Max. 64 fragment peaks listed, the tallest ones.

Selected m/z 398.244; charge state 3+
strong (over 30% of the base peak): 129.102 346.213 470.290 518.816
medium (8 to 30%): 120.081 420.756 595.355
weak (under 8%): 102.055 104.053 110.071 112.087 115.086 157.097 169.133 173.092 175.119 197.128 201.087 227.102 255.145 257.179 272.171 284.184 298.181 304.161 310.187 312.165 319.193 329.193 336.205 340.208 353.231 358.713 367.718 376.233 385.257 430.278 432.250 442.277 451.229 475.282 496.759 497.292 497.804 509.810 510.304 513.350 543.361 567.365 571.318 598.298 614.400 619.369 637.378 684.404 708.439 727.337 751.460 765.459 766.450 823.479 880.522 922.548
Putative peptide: GVPVRLEIGPR - secure, 99%
Formula: C53H93N17O14; Bond coverage: 9 of 10; From protein: Proline--tRNA ligase (proS, B2UL92); Position in protein: 365-375; Species: Akkermansia muciniphila
Peak labels: 102.06 imm E, 112.09 imm R-NH3, 129.10 a2+, 157.10 b2+, 169.13 VP-CO internal, 175.12 y1+, 197.13 VP internal, 255.15 y2-NH3+, 272.17 y2+, 312.17 y3-NH3+, 329.19 y3+, 346.21 y9+++, 353.23 PVR internal, 420.76 y7++, 442.28 y4+, 470.29 y8++, 509.81 b10++, 510.30 y9-NH3++, 518.82 y9++, 571.32 y5+, 595.36 PVRLE internal, 684.40 y6+, 708.44 PVRLEI internal, 823.48 y7-NH3+, 922.55 y8-NH3+
Probable second peptide in the scan: KRPAPSPEEFFER [z=4] - 304.16 y2+, 451.23 y3+, 598.30 y4+, 637.38 b6+, 727.34 y5+

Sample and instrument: Organism of origin: Akkermansia muciniphila ATCC BAA-835. The sample: strain: MucT (ATCC BAA-835); material: cells; medium: basal medium; treatment: vehicle control; time: 21 h. Protein cleavage by trypsin. Spectra were recorded on Orbitrap Exploris 480 using HCD fragmentation.